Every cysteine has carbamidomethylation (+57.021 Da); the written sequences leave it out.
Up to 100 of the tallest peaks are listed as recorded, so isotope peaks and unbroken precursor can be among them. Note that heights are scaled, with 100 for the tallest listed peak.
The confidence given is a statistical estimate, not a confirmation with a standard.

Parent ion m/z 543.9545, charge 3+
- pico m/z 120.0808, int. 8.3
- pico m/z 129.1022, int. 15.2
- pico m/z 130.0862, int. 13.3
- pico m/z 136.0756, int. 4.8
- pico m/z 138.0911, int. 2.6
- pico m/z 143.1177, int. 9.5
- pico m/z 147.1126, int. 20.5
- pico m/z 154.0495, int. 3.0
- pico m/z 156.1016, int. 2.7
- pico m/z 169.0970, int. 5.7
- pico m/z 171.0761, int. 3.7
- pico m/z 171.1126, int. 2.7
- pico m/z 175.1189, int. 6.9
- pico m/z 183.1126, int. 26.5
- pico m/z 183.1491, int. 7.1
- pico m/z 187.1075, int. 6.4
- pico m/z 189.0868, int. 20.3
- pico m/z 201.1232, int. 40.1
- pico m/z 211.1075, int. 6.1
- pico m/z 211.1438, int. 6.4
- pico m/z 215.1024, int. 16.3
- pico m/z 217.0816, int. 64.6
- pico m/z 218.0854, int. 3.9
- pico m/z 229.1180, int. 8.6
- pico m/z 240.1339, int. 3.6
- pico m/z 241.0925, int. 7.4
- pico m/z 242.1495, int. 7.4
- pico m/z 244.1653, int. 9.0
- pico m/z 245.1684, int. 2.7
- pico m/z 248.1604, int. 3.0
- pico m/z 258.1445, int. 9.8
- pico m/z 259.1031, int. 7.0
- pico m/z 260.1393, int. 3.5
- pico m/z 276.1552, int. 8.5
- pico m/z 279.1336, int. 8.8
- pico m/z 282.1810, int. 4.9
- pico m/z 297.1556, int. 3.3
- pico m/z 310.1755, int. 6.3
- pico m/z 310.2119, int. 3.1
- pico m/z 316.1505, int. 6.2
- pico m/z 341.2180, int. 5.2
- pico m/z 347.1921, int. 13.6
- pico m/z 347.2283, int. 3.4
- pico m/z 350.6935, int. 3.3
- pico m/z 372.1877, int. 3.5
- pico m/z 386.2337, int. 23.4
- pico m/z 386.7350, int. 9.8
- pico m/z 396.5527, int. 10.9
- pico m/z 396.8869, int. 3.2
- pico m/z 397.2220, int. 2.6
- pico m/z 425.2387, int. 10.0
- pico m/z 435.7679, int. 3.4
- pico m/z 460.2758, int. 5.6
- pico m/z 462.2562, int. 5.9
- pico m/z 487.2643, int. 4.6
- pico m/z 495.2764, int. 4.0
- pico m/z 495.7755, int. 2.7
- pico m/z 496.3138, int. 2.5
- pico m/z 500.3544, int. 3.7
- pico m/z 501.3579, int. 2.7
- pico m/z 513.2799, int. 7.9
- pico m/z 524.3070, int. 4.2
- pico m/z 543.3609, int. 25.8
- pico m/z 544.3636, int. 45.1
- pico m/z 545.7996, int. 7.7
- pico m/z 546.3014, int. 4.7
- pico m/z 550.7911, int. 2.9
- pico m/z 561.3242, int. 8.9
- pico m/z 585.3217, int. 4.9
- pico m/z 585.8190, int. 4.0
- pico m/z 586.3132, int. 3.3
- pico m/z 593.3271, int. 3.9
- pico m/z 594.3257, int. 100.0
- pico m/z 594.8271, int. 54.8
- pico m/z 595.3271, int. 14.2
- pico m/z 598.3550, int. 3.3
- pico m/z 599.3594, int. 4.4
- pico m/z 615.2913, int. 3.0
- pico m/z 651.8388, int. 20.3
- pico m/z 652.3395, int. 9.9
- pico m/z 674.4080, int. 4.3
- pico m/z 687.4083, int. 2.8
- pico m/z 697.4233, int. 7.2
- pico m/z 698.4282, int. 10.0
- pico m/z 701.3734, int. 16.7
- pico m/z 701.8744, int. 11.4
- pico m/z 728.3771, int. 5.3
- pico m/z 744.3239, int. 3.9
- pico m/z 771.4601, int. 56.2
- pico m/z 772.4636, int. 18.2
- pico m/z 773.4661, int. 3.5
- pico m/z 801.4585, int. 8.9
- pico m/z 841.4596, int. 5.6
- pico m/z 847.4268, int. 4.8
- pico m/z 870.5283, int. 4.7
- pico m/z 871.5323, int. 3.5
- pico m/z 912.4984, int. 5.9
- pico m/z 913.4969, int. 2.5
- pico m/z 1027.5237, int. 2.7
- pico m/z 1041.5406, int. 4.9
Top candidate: EVVDPTK[Methyl]CNLLAEK (90%)
Mods: methylation on K7; Formula: C70H120N18O24S; Calculated monoisotopic mass: 1628.8444 Da; Precursor error: -1.6 ppm; Share of listed intensity explained: 41%; Cleavages seen: 11 of 13; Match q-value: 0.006; Organism: Bos taurus; Order not shown by the fragments: E1-V2, N9-L10
Assignments: y1-H2O = 129.10, y1-NH3 = 130.09, y1 = 147.11, a2 = 201.12, b2-H2O = 211.11, b2 = 229.12, y2-H2O = 258.14, y2 = 276.16, b3-H2O = 310.18, int. PTK[Methyl] = 341.22, y3 = 347.19, y4 = 460.28, y8++ = 495.28, y8++ iso1 = 495.78, y9++ = 545.80, y9++ iso1 = 546.30, y10-H2O++ = 585.32, y10-H2O++ iso1 = 585.82, y10++ = 594.33, y10++ iso1 = 594.83, y10++ iso2 = 595.33, int. PTK[Methyl]CN = 615.29, y11++ = 651.84, y11++ iso1 = 652.34, y6 = 687.41, y12++ = 701.37, y12++ iso1 = 701.87, int. PTK[Methyl]CNL = 728.38, y7 = 847.43

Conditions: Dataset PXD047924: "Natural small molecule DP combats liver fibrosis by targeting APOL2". Sample species: Homo sapiens. Experimental condition: strain: LX-2; material: hepatic stellate cells (live-cell labeling); comparison: 20 µM DP-PT probe versus 20 µM DP-PT probe plus 100 µM DP. Proteins were proteolysed with trypsin. Measured on Q Exactive (HCD).